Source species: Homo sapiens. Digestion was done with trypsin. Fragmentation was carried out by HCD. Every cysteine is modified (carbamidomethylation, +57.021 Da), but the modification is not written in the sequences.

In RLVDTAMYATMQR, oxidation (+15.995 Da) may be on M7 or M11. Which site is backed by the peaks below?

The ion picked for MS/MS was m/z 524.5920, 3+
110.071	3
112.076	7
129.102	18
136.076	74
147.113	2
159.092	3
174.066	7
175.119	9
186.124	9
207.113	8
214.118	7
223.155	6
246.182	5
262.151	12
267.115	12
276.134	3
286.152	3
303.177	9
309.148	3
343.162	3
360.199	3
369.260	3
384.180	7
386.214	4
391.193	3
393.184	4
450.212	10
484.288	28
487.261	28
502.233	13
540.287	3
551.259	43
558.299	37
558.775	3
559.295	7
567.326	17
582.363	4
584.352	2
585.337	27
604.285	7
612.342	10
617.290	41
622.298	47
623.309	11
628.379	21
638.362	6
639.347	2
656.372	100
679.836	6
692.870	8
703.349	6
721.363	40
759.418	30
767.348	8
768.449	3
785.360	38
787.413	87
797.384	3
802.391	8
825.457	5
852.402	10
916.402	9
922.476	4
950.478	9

The site is M11, and the peptide is written RLVDTAMYATM(+15.99)QR. The evidence from y4 at 551.259, y5 at 622.298 and b7 at 787.413 fits M11 and not M7.

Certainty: near certain, 99%
Fragment assignments: 136.076 is immonium Y | 175.119 is y1 | 276.134 is y4²⁺ | 286.152 is y2-NH3 | 303.177 is y2 | 369.260 is b3 | 384.180 is y6-H2O²⁺ | 386.214 is y3-CH4SO | 393.184 is y6²⁺ | 450.212 is y3 | 484.288 is b4 | 487.261 is y4-CH4SO | 551.259 is y4 | 558.299 is y5-CH4SO | 567.326 is b5-H2O | 585.337 is b5 | 604.285 is y5-H2O | 622.298 is y5 | 628.379 is a6 | 638.362 is b6-H2O | 639.347 is b6-NH3 | 656.372 is b6 | 721.363 is y6-CH4SO | 759.418 is a7 | 767.348 is y6-H2O | 785.360 is y6 | 787.413 is b7 | 852.402 is y7-CH4SO | 916.402 is y7 | 922.476 is a8 | 950.478 is b8